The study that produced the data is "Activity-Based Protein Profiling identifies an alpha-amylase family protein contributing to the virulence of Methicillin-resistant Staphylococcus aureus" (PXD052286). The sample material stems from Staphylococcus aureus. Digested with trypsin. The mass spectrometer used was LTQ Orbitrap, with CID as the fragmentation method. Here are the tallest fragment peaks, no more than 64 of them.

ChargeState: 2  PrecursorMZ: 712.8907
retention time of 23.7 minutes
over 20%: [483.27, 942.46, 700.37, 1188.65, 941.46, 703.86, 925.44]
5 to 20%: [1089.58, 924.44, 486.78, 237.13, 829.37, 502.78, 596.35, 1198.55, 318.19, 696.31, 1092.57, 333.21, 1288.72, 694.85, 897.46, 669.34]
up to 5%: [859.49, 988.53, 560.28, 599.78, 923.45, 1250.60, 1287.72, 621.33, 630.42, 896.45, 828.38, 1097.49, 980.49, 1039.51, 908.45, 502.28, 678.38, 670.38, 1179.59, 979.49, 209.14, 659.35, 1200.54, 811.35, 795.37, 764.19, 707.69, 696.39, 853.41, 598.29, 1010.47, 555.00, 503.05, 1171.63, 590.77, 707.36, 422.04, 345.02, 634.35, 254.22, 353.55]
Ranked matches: {"HVVTENDLAISVK": "99%"}
Modifications: none; Theoretical neutral mass: 1423.7671 Da; Error: -0.2 ppm; Share of listed intensity explained: 23%; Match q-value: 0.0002; Stretches of unproven order: N6-D7, V12-K13
Fragment assignments:
209.14,a2
237.13,b2
318.19,b3-H2O
333.21,y3
630.42,y6
795.37,b7
859.49,y8
908.45,b8
979.49,b9
980.49,b9+i
988.53,y9
1089.58,y10
1092.57,b10
1179.59,b11
1188.65,y11
1287.72,y12
1288.72,y12+i